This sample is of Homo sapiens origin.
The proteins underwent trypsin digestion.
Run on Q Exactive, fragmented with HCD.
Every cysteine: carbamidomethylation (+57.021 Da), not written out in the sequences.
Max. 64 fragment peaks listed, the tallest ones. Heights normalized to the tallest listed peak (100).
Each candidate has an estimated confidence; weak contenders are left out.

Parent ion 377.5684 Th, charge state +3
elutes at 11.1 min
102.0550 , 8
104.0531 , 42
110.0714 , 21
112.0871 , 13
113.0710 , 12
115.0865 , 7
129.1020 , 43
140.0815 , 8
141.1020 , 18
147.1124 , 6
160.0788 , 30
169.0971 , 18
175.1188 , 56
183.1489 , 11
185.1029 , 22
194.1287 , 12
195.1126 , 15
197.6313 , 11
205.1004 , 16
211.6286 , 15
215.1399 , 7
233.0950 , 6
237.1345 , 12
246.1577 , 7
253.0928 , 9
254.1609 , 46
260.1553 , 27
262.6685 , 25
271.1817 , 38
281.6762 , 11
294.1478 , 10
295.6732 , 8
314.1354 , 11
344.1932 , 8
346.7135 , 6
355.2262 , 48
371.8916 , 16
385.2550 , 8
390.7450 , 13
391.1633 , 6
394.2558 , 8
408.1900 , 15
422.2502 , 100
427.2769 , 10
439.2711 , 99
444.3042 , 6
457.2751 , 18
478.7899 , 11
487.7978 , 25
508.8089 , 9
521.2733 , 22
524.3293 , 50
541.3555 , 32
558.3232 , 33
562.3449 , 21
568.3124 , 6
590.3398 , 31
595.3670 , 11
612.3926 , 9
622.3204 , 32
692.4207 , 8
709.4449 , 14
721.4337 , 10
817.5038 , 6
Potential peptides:
1. PRPAPAPIRR, 99%
Elemental formula: C50H87N19O11
Theoretical neutral mass: 1129.6832 Da
Precursor error: +0.1 ppm
Bonds covered: 7 of 9
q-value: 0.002
Species: Homo sapiens
Observed mass: 1129.683 Da
Termini: one end was not made by the enzyme
Peaks accounted for: 112.09: imm R-NH3, 141.10: int PA-CO, 169.10: int PA, 175.12: y(1), 211.63: b(4)^2+, 237.13: b(2)-NH3, 254.16: b(2), 260.16: b(5)^2+, 262.67: y(4)-NH3^2+, 271.18: y(4)^2+, 295.67: b(6)^2+, 346.71: y(6)-NH3^2+, 355.23: y(6)^2+, 371.89: precursor-NH3^3+, 390.75: y(7)^2+, 394.26: a(4), 422.25: b(4), 427.28: y(3)-NH3, 439.27: y(8)^2+, 444.30: y(3), 478.79: b(9)^2+, 508.81: y(9)-NH3^2+, 524.33: y(4)-NH3, 541.36: y(4), 562.34: a(6), 590.34: b(6), 595.37: y(5)-NH3, 612.39: y(5), 692.42: y(6)-NH3, 709.44: y(6)